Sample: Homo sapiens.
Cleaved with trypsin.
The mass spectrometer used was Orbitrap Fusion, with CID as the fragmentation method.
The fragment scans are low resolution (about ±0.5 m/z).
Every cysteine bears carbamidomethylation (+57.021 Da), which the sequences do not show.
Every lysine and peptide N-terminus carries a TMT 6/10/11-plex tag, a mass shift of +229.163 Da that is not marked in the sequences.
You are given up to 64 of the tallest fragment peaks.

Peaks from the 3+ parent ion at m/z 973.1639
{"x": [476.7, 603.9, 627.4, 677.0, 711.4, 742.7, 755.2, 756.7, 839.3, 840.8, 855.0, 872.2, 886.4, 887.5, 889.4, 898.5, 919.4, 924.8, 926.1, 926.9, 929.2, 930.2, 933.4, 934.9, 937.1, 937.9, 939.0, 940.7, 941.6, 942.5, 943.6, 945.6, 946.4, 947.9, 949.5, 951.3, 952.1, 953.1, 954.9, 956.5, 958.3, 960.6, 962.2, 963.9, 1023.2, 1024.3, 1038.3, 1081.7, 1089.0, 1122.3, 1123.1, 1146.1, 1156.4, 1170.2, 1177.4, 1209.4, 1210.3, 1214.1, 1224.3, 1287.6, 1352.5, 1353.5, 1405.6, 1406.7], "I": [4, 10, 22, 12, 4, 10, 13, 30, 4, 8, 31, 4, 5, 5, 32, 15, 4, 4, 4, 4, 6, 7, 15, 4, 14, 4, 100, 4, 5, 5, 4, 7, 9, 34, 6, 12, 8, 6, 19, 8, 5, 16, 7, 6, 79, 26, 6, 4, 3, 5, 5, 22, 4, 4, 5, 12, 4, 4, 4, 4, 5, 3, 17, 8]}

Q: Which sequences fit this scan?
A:
  DLCHPVSSVQCPVSVPSPDPELLR | very strong, 99%

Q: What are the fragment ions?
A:
* 627.4 = y5
* 839.3 = y7 +PD
* 1023.2 = y9 +PS
* 1209.4 = y11 +SV
* 1405.6 = y13 +PV
* 755.2 = b4
* 951.3 = b6 +PV
* 1038.3 = b7 +S
* 1352.5 = b10 +SVQ
* 677.0 = b10++
* 756.7 = b11++ +C
* 855.0 = b13++ +PV
* 898.5 = b14++ +S
* 947.9 = b15++ +V
* 1146.1 = b19++
* 933.4 = b6-H2O
* 603.9 = b9-H2O++
* 889.4 = b14-H2O++
* 939.0 = b15-H2O++
* 952.1 = b6 13C
* 1024.3 = y9 13C
* 1210.3 = y11 13C
* 1353.5 = b10 13C
* 1406.7 = y13 13C